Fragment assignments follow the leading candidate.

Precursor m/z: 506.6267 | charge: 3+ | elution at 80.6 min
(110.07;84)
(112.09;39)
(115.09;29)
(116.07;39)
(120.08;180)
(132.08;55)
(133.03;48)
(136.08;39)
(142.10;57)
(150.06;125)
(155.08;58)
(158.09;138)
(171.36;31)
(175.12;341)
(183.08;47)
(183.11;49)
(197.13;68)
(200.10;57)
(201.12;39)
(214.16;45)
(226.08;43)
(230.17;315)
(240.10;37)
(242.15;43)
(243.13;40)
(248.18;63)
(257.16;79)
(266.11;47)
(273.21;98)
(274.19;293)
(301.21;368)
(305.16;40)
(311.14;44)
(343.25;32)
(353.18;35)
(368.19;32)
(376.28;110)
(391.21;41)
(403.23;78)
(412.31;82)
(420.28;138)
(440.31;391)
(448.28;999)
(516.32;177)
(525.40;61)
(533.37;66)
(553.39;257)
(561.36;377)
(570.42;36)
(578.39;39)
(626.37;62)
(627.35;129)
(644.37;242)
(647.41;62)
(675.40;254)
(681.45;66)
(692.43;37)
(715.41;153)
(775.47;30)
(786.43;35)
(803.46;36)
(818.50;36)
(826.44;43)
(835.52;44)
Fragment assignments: imm. R-NH3 at 112.09, imm. F at 120.08, y1-NH3 at 158.09, y1 at 175.12, QA internal at 200.10, QI-CO internal at 214.16, tag ion at 230.17, QI internal at 242.15, IE internal at 243.13, y2-NH3 at 257.16, a1 at 273.21, y2 at 274.19, b1 at 301.21, y3 at 403.23, a2 at 420.28, b2 at 448.28, y4 at 516.32, a3 at 533.37, b3 at 561.36, y5-H2O at 626.37, y5-NH3 at 627.35, y5 at 644.37, a4 at 647.41, b4 at 675.40, y6 at 715.41, a5 at 775.47, b5-NH3 at 786.43, b5 at 803.46, y7-NH3 at 826.44
Rank 1: (tmt)-AFLNQAQIEVR 0.99
Chemical formula: C65[13C]4H113N18[15N]O19; Theoretical neutral mass: 1516.8565 Da; Error: +1.2 ppm; Protein match: Dual specificity tyrosine-phosphorylation-regulated kinase 1A (DYRK1A, Q13627); Measured neutral mass: 1516.858 Da; Order taken from the database: none

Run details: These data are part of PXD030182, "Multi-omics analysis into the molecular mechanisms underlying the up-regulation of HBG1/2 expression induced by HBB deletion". The sample derives from Homo sapiens. Protease used: trypsin. Instrument: LTQ Orbitrap (fragmentation by HCD).